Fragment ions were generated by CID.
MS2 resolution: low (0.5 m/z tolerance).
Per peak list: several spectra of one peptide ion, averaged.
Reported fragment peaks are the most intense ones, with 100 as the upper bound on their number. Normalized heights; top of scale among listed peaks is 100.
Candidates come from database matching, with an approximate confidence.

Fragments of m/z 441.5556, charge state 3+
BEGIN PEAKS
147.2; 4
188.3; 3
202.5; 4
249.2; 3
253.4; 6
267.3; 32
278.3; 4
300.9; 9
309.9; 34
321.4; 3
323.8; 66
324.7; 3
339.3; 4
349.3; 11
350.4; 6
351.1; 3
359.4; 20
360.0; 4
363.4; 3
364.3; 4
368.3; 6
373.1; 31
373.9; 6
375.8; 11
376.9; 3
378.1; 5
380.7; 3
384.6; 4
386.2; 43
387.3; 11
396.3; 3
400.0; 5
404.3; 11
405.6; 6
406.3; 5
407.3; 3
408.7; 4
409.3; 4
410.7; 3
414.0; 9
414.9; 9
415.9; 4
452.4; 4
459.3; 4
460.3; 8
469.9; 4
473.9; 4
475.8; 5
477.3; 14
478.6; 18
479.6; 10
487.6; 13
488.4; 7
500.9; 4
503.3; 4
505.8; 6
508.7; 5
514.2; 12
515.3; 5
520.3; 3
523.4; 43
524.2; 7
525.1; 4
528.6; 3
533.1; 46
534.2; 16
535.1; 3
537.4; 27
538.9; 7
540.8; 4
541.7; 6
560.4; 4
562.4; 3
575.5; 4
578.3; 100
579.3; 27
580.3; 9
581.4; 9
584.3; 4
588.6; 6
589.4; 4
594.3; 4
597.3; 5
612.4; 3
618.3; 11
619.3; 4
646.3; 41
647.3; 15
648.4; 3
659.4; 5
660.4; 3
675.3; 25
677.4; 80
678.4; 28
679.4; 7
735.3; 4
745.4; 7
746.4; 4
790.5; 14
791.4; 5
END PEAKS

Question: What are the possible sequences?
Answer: HEHELVTQAMK, very strong

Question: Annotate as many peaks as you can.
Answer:
147.2,y1
267.3,b4++ or b2
323.8,b5++
349.3,y3
373.1,b6++
386.2,b3-H2O
387.3,b3-H2O 13C
404.3,b3
414.9,b7-H2O++
460.3,y8++ or y4-NH3
477.3,y4
523.4,b9++
578.3,y5
579.3,y5 13C
646.3,b5
647.3,b5 13C
677.4,y6
678.4,y6 13C
745.4,b6
746.4,b6 13C
790.5,y7
791.4,y7 13C

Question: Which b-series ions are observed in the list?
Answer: b3, b5, b6 and b9.

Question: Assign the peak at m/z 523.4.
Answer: The peak at m/z 523.4 is assigned to b9++, which represents the first 9 residues (HEHELVTQA), charge 2+.

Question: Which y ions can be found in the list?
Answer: y1, y3, y4, y5, y6 and y7.